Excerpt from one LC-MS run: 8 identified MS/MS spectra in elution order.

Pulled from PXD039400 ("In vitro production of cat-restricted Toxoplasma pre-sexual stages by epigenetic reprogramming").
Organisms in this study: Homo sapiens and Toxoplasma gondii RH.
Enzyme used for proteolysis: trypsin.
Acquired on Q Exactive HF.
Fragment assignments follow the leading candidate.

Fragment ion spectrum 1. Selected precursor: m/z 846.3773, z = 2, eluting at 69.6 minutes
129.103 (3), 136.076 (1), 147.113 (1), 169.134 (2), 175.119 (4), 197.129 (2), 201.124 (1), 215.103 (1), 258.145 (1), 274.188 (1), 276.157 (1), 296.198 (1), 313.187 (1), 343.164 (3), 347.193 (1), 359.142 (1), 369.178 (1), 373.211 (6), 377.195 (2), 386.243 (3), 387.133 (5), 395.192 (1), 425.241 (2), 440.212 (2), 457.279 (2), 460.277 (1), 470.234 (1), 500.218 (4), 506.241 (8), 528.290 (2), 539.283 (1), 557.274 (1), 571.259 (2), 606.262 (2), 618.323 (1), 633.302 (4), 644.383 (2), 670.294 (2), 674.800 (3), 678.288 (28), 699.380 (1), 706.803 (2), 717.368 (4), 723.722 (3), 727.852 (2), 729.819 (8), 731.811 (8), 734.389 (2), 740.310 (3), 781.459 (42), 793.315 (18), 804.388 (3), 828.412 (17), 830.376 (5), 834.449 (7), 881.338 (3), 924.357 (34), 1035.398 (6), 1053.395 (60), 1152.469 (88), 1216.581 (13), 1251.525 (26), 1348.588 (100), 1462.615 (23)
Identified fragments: 175.119 is y1; 377.195 is y3; 506.241 is y4; 678.288 is y6; 793.315 is y7; 924.357 is y8; 1053.395 is y9; 1152.469 is y10; 1251.525 is y11; 1348.588 is y12; 674.800 is y12++; 215.103 is b2; 343.164 is b3; 440.212 is b4; 539.283 is b5; 1035.398 is y9-H2O; 729.819 is y13-H2O++; 169.134 is int. PV-CO; 197.129 is int. PV; 296.198 is int. PVV; 425.241 is int. PVVE
Leading candidate: VDQPVVEMDGDEMAR picked at isotope +1, 0.99

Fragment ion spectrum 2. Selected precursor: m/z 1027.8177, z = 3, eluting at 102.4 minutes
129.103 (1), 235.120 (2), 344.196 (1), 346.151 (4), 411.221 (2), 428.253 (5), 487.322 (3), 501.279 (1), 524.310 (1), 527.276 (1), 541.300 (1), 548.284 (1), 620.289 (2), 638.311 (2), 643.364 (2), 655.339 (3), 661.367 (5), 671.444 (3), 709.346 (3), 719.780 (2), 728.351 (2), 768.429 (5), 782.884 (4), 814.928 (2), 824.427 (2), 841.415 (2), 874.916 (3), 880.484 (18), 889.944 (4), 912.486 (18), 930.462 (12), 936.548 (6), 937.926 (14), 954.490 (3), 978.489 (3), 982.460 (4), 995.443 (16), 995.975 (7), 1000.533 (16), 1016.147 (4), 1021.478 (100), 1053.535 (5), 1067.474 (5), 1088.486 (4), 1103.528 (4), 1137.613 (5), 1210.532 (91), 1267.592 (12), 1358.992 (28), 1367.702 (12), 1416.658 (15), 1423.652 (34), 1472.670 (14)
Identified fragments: 501.279 is y4; 930.462 is y8; 937.926 is y16++; 995.443 is y17++; 1088.486 is y19++; 1210.532 is y21++; 1423.652 is y25++; 235.120 is b2; 548.284 is b5; 661.367 is b6; 346.151 is b3-H2O; 643.364 is b6-H2O; 1067.474 is b19-NH3++; 1021.478 is precursor-H2O+++; 411.221 is int. PEAL; 524.310 is int. PEALL
Leading candidate: HPEALLPFADDEEQTREGDQATETQPR picked at isotope +1, 0.90

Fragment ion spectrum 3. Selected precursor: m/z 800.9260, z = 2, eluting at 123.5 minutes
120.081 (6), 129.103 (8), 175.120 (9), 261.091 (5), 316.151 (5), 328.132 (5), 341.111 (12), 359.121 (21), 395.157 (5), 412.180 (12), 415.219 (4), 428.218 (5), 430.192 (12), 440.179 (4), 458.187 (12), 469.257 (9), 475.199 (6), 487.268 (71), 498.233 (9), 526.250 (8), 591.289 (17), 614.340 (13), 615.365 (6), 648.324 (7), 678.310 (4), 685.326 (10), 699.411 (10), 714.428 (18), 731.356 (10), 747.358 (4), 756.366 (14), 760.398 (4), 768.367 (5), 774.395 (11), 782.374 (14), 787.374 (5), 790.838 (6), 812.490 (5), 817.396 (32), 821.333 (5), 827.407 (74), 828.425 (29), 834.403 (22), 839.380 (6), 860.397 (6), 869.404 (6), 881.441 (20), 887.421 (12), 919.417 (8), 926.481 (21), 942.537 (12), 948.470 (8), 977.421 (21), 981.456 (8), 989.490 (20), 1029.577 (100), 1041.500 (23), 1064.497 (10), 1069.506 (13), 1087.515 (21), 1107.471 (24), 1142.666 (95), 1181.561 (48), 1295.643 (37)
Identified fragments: 487.268 is y4; 615.365 is y5; 714.428 is y6; 942.537 is y8; 1029.577 is y9; 1142.666 is y10; 359.121 is b3; 458.187 is b4; 129.103 is y1-H2O; 469.257 is y4-H2O; 341.111 is b3-H2O; 440.179 is b4-H2O; 869.404 is b8-NH3; 430.192 is a4; 316.151 is int. SID; 415.219 is int. SIDV
Leading candidate: EDNVLSIDVKPGWK picked at isotope +1, 0.99

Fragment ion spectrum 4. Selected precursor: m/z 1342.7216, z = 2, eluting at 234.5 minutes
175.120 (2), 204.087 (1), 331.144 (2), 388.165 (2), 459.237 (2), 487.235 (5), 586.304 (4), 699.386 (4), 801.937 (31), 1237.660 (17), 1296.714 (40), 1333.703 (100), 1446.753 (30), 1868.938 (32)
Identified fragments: 175.120 is y1; 1446.753 is y13; 801.937 is y14++; 331.144 is b3; 388.165 is b4; 487.235 is b5; 586.304 is b6; 699.386 is b7; 1868.938 is y17-NH3; 459.237 is a5; 1333.703 is precursor-NH3++
Leading candidate: C[Carbamidomethyl]AVGVVLVGPERPGYANVLC[Carbamidomethyl]GLVQR picked at isotope +1, 0.90

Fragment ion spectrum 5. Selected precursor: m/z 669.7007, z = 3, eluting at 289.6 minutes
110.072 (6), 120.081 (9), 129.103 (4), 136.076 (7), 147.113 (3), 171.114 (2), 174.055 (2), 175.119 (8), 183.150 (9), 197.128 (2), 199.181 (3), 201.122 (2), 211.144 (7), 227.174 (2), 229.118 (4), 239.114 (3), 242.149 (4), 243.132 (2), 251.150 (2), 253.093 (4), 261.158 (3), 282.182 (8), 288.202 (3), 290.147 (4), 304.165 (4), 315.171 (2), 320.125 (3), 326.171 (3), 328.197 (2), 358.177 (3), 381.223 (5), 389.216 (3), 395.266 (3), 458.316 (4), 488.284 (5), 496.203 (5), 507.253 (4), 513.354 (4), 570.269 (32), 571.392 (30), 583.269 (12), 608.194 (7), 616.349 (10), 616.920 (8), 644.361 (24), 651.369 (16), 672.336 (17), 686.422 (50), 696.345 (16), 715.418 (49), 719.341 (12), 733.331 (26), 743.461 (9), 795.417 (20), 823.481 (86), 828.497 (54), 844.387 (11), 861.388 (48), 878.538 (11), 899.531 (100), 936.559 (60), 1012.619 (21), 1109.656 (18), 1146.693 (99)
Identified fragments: 175.119 is y1; 288.202 is y2; 458.316 is y4; 571.392 is y5; 686.422 is y6; 823.481 is y7; 936.559 is y8; 1146.693 is y10; 239.114 is b2; 570.269 is b4; 733.331 is b5; 861.388 is b6; 328.197 is y3-NH3; 171.114 is int. LG; 183.150 is int. PL-CO; 199.181 is int. LL-CO; 201.122 is int. DL-CO; 211.144 is int. PL; 227.174 is int. LL; 229.118 is int. DL; 251.150 is int. LH; 253.093 is int. HD; 320.125 is int. TW[Dioxidation]; 110.072 is imm H; 136.076 is imm Y
Leading candidate: HTW[Dioxidation]LYQPLLHDLLGLR, 0.85

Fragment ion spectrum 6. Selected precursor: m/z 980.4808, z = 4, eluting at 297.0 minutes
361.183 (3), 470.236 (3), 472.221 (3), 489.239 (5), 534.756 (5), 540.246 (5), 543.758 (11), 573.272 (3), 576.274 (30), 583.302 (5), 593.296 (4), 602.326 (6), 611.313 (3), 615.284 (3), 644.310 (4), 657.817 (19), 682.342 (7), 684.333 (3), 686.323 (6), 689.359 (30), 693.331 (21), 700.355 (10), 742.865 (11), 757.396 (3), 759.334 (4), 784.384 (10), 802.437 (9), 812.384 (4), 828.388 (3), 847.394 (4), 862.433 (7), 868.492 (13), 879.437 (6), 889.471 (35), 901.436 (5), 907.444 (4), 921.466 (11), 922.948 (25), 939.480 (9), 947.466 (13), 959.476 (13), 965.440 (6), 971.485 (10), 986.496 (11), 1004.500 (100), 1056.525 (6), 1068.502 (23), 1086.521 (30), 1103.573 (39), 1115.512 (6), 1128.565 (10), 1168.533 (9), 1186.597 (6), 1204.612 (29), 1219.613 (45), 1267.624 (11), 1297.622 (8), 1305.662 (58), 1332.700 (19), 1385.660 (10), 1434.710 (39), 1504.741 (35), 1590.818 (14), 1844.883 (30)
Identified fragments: 361.183 is y3; 489.239 is y4; 576.274 is y5; 689.359 is y6; 802.437 is y7; 889.471 is y8; 1004.500 is y9; 1103.573 is y10; 1204.612 is y11; 1305.662 is y12; 1434.710 is y13; 1844.883 is y17; 922.948 is y17++; 700.355 is b6; 939.480 is b9; 470.236 is b9++; 1086.521 is b10; 543.758 is b10++; 593.296 is b11++; 657.817 is b12++; 1385.660 is b13; 693.331 is b13++; 742.865 is b14++; 472.221 is y4-NH3; 986.496 is y9-H2O; 1186.597 is y11-H2O; 1056.525 is y19-H2O++; 682.342 is b6-H2O; 921.466 is b9-H2O; 1068.502 is b10-H2O; 534.756 is b10-H2O++; 1168.533 is b11-NH3; 1297.622 is b12-NH3; 684.333 is b13-H2O++; 615.284 is int. PAAM[Oxidation]VE
Leading candidate: EEALKEPAAM[Oxidation]VEAVMATVWPQNAETTVDSLLSQGER picked at isotope +2, 0.98

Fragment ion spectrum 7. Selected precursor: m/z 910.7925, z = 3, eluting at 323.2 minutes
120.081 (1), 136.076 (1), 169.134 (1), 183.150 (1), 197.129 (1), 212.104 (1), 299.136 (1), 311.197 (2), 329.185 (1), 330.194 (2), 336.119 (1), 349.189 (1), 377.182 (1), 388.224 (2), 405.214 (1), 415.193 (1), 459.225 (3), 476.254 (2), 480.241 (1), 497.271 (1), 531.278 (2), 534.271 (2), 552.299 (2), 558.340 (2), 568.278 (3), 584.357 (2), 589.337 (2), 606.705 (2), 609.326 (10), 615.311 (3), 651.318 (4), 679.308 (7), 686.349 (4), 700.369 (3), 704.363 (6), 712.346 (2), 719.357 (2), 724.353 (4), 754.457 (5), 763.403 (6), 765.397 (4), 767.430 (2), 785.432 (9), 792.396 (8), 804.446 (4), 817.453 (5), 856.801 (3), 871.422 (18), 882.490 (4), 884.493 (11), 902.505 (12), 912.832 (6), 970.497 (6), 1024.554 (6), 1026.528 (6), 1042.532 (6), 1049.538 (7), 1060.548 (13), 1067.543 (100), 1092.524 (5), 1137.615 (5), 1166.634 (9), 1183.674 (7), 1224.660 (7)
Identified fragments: 552.299 is y4; 609.326 is y5; 724.353 is y6; 871.422 is y7; 970.497 is y8; 1067.543 is y9; 534.271 is y9++; 377.182 is b4; 476.254 is b5; 589.337 is b6; 704.363 is b7; 817.453 is b8; 1060.548 is b11; 1049.538 is y9-H2O; 212.104 is b3-H2O; 686.349 is b7-H2O; 1042.532 is b11-H2O; 349.189 is a4; 169.134 is int. VP-CO; 197.129 is int. VP; 336.119 is int. DGY; 405.214 is int. TGFV; 459.225 is int. PVFD; 679.308 is int. PVFDGY; 120.081 is imm F; 136.076 is imm Y
Leading candidate: ATGFVLDIGEGITQC[Carbamidomethyl]VPVFDGYLEK picked at isotope +2, 0.95

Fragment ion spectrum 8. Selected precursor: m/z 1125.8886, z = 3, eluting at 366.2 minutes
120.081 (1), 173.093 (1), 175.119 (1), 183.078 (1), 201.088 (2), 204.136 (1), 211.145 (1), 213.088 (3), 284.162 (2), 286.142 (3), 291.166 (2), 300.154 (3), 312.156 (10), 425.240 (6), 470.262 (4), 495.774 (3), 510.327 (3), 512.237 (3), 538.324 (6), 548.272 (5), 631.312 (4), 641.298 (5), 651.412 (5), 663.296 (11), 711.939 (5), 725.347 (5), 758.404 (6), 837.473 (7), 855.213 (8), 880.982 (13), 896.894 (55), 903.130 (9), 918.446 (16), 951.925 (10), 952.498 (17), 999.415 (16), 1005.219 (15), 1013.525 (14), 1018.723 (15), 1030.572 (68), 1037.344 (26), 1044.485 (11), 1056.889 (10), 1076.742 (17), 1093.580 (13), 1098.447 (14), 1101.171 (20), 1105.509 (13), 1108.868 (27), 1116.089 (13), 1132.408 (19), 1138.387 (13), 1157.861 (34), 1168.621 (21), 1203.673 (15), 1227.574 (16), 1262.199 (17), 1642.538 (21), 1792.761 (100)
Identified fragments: 204.136 is y2; 291.166 is y3; 548.272 is y5; 663.296 is y6; 918.446 is y9; 1227.574 is y12; 1792.761 is y17; 896.894 is y17++; 201.088 is b2; 183.078 is b2-H2O; 641.298 is b6-H2O; 173.093 is a2; 286.142 is int. ADV; 300.154 is int. LAD; 312.156 is int. PDV; 425.240 is int. PDVL; 538.324 is int. PDVLL; 651.412 is int. PDVLLL; 120.081 is imm F
Leading candidate: EAFPDVLLLADVALDPYSSMGHDGVVDEQSGK picked at isotope +1, 0.90